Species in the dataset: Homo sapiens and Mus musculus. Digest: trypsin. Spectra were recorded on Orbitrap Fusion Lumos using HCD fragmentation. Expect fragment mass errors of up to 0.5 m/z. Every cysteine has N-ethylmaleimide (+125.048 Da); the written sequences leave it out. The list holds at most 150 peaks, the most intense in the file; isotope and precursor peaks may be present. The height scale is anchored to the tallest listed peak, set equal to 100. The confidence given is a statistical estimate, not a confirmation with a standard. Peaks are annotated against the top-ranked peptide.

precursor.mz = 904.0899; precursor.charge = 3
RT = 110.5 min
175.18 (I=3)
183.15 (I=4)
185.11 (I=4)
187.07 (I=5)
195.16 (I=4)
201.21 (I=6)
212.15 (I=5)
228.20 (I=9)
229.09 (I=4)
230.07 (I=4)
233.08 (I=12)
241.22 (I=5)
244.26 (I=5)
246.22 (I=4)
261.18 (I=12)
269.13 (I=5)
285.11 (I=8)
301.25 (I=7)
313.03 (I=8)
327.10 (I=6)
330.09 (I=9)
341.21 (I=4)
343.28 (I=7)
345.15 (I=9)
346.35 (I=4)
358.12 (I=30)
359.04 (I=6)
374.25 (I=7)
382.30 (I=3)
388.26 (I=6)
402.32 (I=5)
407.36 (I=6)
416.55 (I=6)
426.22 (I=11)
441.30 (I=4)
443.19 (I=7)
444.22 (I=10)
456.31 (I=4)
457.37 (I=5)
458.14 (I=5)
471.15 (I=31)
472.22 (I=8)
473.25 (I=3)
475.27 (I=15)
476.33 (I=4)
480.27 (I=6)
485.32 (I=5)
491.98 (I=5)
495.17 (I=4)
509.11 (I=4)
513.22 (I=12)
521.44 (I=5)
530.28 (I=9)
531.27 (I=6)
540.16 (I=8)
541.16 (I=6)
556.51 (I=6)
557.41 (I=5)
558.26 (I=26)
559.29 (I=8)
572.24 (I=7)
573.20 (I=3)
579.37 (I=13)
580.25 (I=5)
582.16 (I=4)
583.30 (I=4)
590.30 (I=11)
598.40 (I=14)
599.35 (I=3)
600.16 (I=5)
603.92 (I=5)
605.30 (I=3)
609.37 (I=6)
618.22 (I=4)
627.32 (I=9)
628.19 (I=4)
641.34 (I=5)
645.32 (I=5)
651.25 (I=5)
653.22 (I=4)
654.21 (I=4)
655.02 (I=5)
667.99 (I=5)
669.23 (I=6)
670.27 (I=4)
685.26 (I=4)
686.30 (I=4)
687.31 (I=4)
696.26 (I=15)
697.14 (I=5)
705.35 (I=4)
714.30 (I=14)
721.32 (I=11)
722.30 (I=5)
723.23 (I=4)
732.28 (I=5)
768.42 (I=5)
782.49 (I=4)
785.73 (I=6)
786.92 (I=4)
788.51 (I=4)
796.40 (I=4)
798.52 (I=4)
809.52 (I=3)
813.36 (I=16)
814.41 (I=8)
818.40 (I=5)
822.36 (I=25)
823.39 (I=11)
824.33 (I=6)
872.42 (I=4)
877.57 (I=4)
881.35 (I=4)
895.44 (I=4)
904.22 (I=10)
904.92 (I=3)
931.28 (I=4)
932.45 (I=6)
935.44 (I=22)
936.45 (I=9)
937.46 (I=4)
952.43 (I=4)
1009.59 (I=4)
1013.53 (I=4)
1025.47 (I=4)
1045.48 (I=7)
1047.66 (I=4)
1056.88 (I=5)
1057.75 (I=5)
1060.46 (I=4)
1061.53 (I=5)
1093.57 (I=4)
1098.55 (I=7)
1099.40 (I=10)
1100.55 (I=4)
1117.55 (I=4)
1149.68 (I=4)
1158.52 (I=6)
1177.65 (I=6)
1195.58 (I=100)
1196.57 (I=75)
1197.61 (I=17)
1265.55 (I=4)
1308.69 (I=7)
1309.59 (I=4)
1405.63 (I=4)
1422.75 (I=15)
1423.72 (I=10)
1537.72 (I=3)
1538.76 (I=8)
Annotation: 244.26 -> y2, 301.25 -> y3, 330.09 -> a2, 358.12 -> b2, 359.04 -> b2 iso1, 388.26 -> y4, 443.19 -> a3, 471.15 -> b3, 472.22 -> b3 iso1, 475.27 -> y5, 476.33 -> y5 iso1, 530.28 -> a4, 540.16 -> b4-H2O, 558.26 -> b4, 559.29 -> b4 iso1, 572.24 -> y6-H2O, 590.30 -> y6, 598.40 -> y11 2+, 627.32 -> b5-H2O, 628.19 -> b5-H2O iso1, 645.32 -> b5, 714.30 -> b6-H2O, 721.32 -> y7, 722.30 -> y7 iso1, 732.28 -> b6, 768.42 -> y14 2+, 813.36 -> b7-H2O, 814.41 -> b7-H2O iso1, 822.36 -> y8, 823.39 -> y8 iso1, 935.44 -> y9, 936.45 -> y9 iso1, 1060.46 -> b9, 1098.55 -> y10, 1158.52 -> b10-NH3, 1195.58 -> y11, 1196.57 -> y11 iso1, 1308.69 -> y12, 1309.59 -> y12 iso1, 1422.75 -> y13, 1423.72 -> y13 iso1
Matches:
* CELSSSVQTDINLPYLTMDSSGPK (secure, 98%)
Mods: only the fixed ones
Formula: C115H184N28O43S2
Mass error: -1.3 ppm
Explained intensity: 50%
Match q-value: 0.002
From protein: Stress-70 protein, mitochondrial (HSPA9, P38646)
Location: 317-340
Residues the ladder does not order: C1-E2, V7-T9, P23-K24